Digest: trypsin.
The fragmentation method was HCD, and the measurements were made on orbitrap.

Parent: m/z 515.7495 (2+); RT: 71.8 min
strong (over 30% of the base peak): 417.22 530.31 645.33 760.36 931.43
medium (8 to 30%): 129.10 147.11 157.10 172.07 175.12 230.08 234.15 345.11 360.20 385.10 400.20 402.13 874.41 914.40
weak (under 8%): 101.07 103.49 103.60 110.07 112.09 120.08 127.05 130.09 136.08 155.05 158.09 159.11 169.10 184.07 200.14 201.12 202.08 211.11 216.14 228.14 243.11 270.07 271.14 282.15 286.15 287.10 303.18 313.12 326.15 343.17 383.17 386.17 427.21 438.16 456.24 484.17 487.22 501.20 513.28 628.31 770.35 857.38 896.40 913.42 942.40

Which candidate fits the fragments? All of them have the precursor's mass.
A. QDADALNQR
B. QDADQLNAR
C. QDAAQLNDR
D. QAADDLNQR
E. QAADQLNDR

Candidate D, QAADDLNQR.

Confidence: high, 99%
Fragment ions:
a1: 101.07
immonium R-17: 112.09
y1-17: 158.09
y1: 175.12
internal-LN-28: 200.14
internal-LN: 228.14
internal-NQ: 243.11
b3: 271.14
y2-17: 286.15
y2: 303.18
b4: 386.17
y3-17: 400.20
y3: 417.22
b5-17: 484.17
b5: 501.20
y4-17: 513.28
y4: 530.31
y5-17: 628.31
y5: 645.33
y6: 760.36